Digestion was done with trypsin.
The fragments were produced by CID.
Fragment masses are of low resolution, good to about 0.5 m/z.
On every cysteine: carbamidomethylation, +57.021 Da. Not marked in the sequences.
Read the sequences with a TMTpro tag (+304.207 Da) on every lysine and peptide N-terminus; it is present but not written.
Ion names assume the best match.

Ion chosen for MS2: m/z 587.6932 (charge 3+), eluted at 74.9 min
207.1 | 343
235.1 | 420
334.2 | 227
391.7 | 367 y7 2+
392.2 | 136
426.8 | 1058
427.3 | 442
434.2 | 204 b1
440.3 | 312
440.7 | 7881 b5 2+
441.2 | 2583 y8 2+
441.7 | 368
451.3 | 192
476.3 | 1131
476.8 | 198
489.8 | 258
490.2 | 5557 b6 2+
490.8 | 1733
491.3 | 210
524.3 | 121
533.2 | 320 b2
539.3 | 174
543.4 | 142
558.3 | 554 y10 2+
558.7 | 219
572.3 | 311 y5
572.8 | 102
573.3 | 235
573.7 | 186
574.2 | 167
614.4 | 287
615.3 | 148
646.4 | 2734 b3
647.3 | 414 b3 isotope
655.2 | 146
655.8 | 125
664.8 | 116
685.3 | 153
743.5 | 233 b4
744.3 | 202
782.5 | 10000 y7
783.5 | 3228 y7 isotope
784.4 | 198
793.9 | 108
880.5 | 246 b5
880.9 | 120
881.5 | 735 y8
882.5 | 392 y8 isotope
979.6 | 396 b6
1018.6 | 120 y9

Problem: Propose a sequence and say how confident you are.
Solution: EVLPHVPLGVIQR
Confidence: 99%

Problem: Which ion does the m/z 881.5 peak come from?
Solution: The ion y8 gives the peak at m/z 881.5; it corresponds to the last 8 residues (VPLGVIQR), charge 1+.